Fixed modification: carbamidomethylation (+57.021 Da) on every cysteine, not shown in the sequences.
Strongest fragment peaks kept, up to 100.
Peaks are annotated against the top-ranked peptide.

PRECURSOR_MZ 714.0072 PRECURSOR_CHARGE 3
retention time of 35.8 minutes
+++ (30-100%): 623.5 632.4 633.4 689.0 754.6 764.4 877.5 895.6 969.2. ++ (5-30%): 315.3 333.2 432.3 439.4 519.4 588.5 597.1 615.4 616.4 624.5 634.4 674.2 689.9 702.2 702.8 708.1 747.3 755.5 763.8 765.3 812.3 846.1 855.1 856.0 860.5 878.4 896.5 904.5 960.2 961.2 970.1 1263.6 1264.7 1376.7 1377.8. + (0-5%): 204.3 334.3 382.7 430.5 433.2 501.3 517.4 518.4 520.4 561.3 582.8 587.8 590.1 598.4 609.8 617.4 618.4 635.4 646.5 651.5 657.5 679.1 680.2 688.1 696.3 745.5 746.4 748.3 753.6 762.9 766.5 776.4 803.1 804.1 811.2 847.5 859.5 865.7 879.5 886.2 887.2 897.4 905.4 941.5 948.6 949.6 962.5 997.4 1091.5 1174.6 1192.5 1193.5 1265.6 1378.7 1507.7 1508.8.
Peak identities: y2 = 204.3; y3 = 333.2; y4 = 432.3; y5 = 519.4; y6 = 633.4; y7 = 764.4; y7++ = 382.7; y8 = 877.5; y9 = 948.6; y14++ = 762.9; y16++ = 886.2; b6 = 517.4; b7 = 616.4; b8 = 776.4; b10 = 962.5; b11 = 1091.5; b12 = 1192.5; b12++ = 597.1; b13 = 1263.6; b13++ = 632.4; b14 = 1376.7; b14++ = 689.0; b15 = 1507.7; b15++ = 754.6; b17++ = 855.1; b18++ = 904.5; b19++ = 969.2; y3-H2O = 315.3; y5-H2O = 501.3; y6-H2O = 615.4; y7-H2O = 746.4; y7-NH3 = 747.3; y8-H2O = 859.5; y8-NH3 = 860.5; b12-H2O++ = 587.8; b13-H2O++ = 623.5; b17-H2O++ = 846.1; b18-H2O++ = 895.6; b19-H2O++ = 960.2; y4 iso1 = 433.2; y5 iso1 = 520.4; b7 iso1 = 617.4; y6 iso1 = 634.4; y7-NH3 iso1 = 748.3; y7 iso1 = 765.3; y8 iso1 = 878.4; b12 iso1 = 1193.5; b13 iso1 = 1264.7; b14 iso1 = 1377.8; b15 iso1 = 1508.8
Ranking:
1. LGAGAFVCGEETALMNSVEGK (0.99)
Chemical formula: C90H146N24O32S2
Theoretical neutral mass: 2138.9976 Da
Share of listed intensity explained: 78%
Cleavages seen: 14 of 20
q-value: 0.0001
Precursor neutral mass: 2139.000 Da
Order not shown by the fragments: L1-A5, G9-E10, G20-K21

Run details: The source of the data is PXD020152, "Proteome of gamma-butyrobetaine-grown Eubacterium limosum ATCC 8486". Species sampled: Eubacterium limosum. Proteins were cut into peptides with trypsin. Instrument = Orbitrap Fusion. Expect fragment mass errors of up to 0.5 m/z.